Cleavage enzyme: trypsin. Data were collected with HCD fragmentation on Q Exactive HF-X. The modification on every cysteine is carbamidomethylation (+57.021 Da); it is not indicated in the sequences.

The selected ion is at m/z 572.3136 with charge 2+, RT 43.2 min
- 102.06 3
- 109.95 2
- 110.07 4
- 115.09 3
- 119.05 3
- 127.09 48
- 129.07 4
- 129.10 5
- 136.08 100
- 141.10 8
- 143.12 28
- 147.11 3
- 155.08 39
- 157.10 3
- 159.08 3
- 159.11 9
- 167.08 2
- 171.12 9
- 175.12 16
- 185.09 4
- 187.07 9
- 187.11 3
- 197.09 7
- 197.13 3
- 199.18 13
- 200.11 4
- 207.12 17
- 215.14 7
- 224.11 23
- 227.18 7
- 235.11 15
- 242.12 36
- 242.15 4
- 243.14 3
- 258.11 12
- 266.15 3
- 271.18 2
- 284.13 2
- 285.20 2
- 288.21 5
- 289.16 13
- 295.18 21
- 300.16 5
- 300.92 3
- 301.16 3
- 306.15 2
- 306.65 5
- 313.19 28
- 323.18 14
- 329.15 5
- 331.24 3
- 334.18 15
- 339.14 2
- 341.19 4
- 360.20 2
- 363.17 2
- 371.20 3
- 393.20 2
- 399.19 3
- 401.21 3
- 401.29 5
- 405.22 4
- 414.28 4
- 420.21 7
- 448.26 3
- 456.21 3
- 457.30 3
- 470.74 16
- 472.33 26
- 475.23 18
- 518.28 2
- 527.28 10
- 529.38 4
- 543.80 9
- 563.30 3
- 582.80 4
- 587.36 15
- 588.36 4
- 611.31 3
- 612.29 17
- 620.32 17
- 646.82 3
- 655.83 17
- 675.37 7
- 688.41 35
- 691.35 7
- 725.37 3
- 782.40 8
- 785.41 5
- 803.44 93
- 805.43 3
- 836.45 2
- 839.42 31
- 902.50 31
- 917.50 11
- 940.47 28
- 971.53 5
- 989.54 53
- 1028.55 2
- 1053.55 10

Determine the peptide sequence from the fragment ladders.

The precursor sits at m/z 572.3136 with charge 2+, so the neutral mass is 1142.613 Da.

The y series goes from the C-terminus, and its starting value is water plus a proton (19.018):
y1 175.12: +156.10 = R
y2 288.21: +113.09 = L/I
y3 401.29: +113.08 = L/I
y4 472.33: +71.04 = A
y5 587.36: +115.03 = D
y6 688.41: +101.05 = T
y7 803.44: +115.03 = D
y8 902.50: +99.06 = V
y9 989.54: +87.04 = S
From the end of the y ladder to the whole peptide (MH+): 154.08 = perhaps G + P (order unknown)

b ladder, read from the N-terminal end, beginning with a proton (1.007):
b2 155.08: +154.07 = perhaps G + P (order unknown)
b3 242.12: +87.04 = S
b4 341.19: +99.07 = V
b5 456.21: +115.02 = D

Partial sequence: [154.07]SVDTDALLR. Read L as L or I.

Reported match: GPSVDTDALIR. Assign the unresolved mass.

GP weighs 154.074, for the gap of 154.07.
Total: 1142.593 Da calculated, 1142.613 Da from the precursor.

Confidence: 0.99
Assignments: 803.44 [y7]; 989.54 [y9]; 127.09 [a2]; 155.08 [b2]; 242.12 [b3]; 688.41 [y6]; 902.50 [y8]; 313.19 [a4]; 472.33 [y4]; 224.11 [b3-H2O]; 175.12 [y1]; 587.36 [y5]; 323.18 [b4-H2O]; 199.18 [int. LI-CO]; 159.11 [int. SV-CO]; 187.07 [int. DA]; 543.80 [y10²⁺]; 227.18 [int. LI]; 401.29 [y3]; 300.16 [int. DAL]; 288.21 [y2]; 971.53 [y9-H2O]; 185.09 [int. PS]; 341.19 [b4]; 399.19 [int. PSVD]; 187.11 [int. SV]; 159.08 [int. DA-CO]; 456.21 [b5]; 563.30 [p-H2O²⁺]; 157.10 [int. PS-CO]; 401.21 [int. TDAL]; 167.08 [int. PS-H2O]; 271.18 [y2-NH3]
Probably co-isolated: GLYAAGELTGGLHGENR, 3+, precursor 572.30. Ions: 171.12 [b2]; 289.16 [y2]; 334.18 [b3]; 405.22 [b4]; 475.23 [y4]; 612.29 [y5]; 725.37 [y6]; 782.40 [y7]; 839.42 [y8]; 940.47 [y9]; 1053.55 [y10]